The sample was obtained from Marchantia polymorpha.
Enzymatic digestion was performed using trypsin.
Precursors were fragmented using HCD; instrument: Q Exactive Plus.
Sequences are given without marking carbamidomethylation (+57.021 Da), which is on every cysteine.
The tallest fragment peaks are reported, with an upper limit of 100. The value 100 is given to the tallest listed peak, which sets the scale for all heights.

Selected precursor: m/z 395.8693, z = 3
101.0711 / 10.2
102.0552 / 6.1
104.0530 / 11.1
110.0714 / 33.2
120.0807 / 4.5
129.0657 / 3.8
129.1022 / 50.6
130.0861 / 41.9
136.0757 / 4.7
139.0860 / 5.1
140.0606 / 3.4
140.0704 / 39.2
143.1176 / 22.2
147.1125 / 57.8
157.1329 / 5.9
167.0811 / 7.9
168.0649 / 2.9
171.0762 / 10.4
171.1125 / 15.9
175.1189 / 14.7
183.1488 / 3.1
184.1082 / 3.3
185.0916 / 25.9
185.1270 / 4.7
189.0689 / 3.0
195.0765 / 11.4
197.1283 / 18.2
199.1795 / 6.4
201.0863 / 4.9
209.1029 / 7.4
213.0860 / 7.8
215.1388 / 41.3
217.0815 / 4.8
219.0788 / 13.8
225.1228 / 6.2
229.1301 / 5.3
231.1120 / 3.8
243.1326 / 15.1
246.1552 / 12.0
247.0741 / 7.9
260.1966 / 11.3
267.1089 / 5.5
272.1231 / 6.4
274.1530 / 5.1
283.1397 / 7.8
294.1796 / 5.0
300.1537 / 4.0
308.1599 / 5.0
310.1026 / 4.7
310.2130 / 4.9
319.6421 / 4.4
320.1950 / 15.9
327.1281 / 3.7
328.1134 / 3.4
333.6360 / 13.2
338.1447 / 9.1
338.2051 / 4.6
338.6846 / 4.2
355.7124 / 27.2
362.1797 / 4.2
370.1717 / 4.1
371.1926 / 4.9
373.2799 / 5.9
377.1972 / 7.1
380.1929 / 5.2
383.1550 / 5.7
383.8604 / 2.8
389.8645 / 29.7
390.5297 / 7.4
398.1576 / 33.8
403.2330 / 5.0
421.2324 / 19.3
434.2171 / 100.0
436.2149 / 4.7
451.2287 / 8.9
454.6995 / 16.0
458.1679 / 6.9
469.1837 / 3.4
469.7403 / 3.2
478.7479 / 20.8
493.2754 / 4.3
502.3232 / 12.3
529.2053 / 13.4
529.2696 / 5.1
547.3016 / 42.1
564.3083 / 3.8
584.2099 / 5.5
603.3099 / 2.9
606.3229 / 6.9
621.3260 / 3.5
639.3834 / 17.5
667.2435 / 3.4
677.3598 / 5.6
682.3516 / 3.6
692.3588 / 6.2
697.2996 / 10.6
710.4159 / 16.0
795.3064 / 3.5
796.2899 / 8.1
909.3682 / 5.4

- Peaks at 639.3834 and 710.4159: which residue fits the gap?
  The spacing of 71.0325 matches alanine (A), whose residue mass is 71.0371.

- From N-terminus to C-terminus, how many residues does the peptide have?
  It has 10 residues.

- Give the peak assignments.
  147.11 (y1), 260.20 (y2), 373.28 (y3), 502.32 (y4), 639.38 (y5), 320.20 (y5^2+), 710.42 (y6), 355.71 (y6^2+), 421.23 (y7^2+), 478.75 (y8^2+), 529.27 (y9^2+), 129.10 (y1-18), 130.09 (y1-17), 469.74 (y8-18^2+), 213.09 (b2-17), 327.13 (b3-18), 328.11 (b3-17), 458.17 (b4-18), 529.21 (b5-18), 667.24 (b6-17), 333.64 (b6-18^2+), 795.31 (b7-18), 796.29 (b7-17), 398.16 (b7-18^2+), 909.37 (b8-17), 454.70 (b8-18^2+), 101.07 (a1), 389.86 (p-18^3+), 338.14 (int AHE), 362.18 (int HEL-18), 380.19 (int HEL), 451.23 (int AHEL), 469.18 (int MAHE), 493.28 (int HELI), 102.06 (E immonium), 104.05 (M immonium), 110.07 (H immonium)

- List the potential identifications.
  1. QTDMAHELIK (prob. 0.99)

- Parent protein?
  K Homology domain-containing protein (AXG93_1440s1180, A0A176W3H9), residues 329 to 338 (other genes whose proteins hold it: 1).

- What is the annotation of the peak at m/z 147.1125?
  The ion y1 gives the peak at m/z 147.1125; it corresponds to the last residue (K), charge 1+.

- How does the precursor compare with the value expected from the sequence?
  Using the theoretical m/z of 395.8693, one obtains an error of +0.1 ppm.